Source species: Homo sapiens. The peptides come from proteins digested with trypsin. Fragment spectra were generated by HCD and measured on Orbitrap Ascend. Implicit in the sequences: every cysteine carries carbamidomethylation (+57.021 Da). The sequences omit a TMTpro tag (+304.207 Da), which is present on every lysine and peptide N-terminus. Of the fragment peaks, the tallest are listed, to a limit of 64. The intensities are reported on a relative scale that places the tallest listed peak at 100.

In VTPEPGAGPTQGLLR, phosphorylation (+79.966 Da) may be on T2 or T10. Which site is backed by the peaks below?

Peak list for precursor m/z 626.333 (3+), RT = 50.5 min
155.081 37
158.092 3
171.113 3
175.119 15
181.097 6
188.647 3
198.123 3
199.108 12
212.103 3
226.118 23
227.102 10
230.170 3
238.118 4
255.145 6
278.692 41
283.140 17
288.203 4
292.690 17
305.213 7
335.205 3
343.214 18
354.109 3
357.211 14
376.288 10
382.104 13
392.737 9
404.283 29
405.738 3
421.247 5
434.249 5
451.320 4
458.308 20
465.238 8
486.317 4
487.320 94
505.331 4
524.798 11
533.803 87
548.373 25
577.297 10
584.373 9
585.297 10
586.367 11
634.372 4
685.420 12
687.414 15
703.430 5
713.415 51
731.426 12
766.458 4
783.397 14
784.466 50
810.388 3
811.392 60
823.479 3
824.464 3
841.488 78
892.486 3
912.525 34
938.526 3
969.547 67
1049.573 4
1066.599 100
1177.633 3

The modification is located at T2, i.e. VT(+79.97)PEPGAGPTQGLLR. The ions y11++ at 533.803, y8 at 841.488 and y11 at 1066.599 fit T2 and not T10.

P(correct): 0.99
Peak labels: PG internal 155.081; y1-NH3 158.092; GL internal 171.113; y1 175.119; PT-H2O internal 181.097; PT internal 199.108; PGA internal 226.118; PE internal 227.102; PGAG internal 283.140; y2 288.203; cleaved tag 305.213; y6-H2O++ 335.205; a1 376.288; y7++ 392.737; b1 404.283; y8++ 421.247; y4 458.308; b2-H3PO4 487.320; y11-H2O++ 524.798; y11++ 533.803; b3-H3PO4 584.373; b2 585.297; y5 586.367; y6 687.414; b4-H3PO4 713.415; y7-H2O 766.458; a4 783.397; y7 784.466; b4 811.392; y8-H2O 823.479; y8-NH3 824.464; y8 841.488; y9 912.525; b7-H3PO4 938.526; y10 969.547; y11-NH3 1049.573; y11 1066.599; y12-H2O 1177.633